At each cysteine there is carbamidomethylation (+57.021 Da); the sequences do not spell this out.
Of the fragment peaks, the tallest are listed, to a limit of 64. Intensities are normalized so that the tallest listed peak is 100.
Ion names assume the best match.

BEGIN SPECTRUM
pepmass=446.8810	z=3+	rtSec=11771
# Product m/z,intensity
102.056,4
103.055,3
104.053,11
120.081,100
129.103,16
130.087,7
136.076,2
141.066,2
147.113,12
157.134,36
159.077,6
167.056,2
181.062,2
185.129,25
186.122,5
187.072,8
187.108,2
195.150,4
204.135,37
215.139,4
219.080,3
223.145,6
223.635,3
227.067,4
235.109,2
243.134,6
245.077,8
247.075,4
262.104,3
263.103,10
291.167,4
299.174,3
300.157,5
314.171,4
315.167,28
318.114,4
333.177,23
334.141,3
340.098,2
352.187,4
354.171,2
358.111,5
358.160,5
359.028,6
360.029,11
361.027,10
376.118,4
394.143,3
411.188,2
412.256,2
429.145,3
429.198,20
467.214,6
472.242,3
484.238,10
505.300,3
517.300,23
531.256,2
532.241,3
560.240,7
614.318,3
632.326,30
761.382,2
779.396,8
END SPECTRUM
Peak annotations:
120.081 → immonium F
204.135 → y2+
157.134 → a2+
632.326 → y6+
315.167 → y3-H2O+
185.129 → b2+
333.177 → y3+
517.300 → y5+
429.198 → b4+
129.103 → y1-H2O+
147.113 → y1+
104.053 → immonium M
263.103 → int. FD
779.396 → y7+
245.077 → int. ED
187.072 → int. DA
130.087 → y1-NH3+
560.240 → b5+
159.077 → int. DA-CO
243.134 → int. LE
358.160 → int. LED
186.122 → y2-H2O+
300.157 → int. DAL
247.075 → int. DM
102.056 → immonium E
227.067 → int. ED-H2O
376.118 → int. EDM
215.139 → int. LE-CO
314.171 → b3+
334.141 → int. FDA
614.318 → y6-H2O+
532.241 → a5+
219.080 → int. DM-CO
223.635 → y4++
394.143 → int. DMF
411.188 → b4-H2O+
235.109 → int. FD-CO
761.382 → y7-H2O+
187.108 → y2-NH3+
Rank 1: ALEDMFDALEGK
Est. probability: 99%
Bond coverage: 10 of 11; From protein: Carnitine O-palmitoyltransferase 2, mitochondrial (CPT2, P23786); Protein's organism: Homo sapiens; Order taken from the database: A1-L2

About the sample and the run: This one is from Homo sapiens. Experimental condition: material: colorectal tissue, microdissected cells (FFPE); clinical group: adenoma. Enzymatic digestion was performed using trypsin. Peptide fragmentation: HCD.